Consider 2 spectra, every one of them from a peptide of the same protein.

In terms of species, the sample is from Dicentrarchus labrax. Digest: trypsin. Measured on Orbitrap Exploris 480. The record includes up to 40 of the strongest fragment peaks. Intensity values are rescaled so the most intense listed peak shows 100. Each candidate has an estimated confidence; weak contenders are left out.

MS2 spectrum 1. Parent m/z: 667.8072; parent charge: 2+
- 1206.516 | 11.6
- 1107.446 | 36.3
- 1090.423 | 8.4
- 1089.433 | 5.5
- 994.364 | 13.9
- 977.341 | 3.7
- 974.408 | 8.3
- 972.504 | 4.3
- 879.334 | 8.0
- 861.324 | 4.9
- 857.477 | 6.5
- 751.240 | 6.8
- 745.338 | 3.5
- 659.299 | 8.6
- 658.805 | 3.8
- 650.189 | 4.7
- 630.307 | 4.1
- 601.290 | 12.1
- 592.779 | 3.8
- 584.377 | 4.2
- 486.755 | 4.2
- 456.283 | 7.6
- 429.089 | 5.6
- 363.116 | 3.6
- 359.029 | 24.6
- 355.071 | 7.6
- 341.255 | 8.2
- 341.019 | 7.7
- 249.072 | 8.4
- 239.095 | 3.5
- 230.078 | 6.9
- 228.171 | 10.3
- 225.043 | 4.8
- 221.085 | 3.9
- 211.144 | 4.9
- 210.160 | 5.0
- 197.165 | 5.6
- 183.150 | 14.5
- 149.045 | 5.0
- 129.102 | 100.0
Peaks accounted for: 249.07 y2 | 363.12 y3 | 650.19 y6 | 751.24 y7 | 879.33 y8 | 994.36 y9 | 1107.45 y10 | 1206.52 y11 | 228.17 b2 | 341.26 b3 | 456.28 b4 | 584.38 b5 | 857.48 b8 | 972.50 b9 | 486.76 b9++ | 601.29 b11++ | 861.32 y8-H2O | 977.34 y9-NH3 | 1089.43 y10-H2O | 1090.42 y10-NH3 | 210.16 b2-H2O | 211.14 b2-NH3 | 592.78 b11-NH3++ | 658.81 parent-H2O++ | 659.30 parent-NH3++ | 230.08 internal DN
Assignment: KVIDKTGN(deam)DNDD
Confidence: 95%
Next best: -

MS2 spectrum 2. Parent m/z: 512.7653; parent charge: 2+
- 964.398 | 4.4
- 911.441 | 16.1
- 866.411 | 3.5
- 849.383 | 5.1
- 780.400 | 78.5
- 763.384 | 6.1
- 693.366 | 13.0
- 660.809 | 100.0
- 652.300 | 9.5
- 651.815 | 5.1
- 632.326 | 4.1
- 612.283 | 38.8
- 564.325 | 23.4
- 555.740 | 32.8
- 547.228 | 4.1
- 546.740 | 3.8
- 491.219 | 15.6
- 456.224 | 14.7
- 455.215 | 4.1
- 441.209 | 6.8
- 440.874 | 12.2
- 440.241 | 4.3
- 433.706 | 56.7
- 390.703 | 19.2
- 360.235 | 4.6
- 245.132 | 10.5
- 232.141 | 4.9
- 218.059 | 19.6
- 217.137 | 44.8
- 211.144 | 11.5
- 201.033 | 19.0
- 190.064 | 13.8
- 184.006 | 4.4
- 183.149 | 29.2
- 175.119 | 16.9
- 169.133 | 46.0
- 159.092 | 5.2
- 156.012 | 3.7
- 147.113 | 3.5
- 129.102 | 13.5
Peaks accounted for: 175.12 y1 | 232.14 y2 | 360.24 y3 | 564.33 y5 | 693.37 y6 | 780.40 y7 | 390.70 y7++ | 911.44 y8 | 456.22 y8++ | 245.13 b2 | 217.14 a2
Assignment: LMSEGFKGR
Confidence: 99%
Next best: -

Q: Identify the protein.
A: Prothrombin (f2, A0A8C4GZK5).

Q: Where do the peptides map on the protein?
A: LMSEGFKGR (486-494), KVIDKTGNDNDD (608-619).

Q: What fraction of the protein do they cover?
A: The peptides include 21 of the 619 residues of the protein (3%).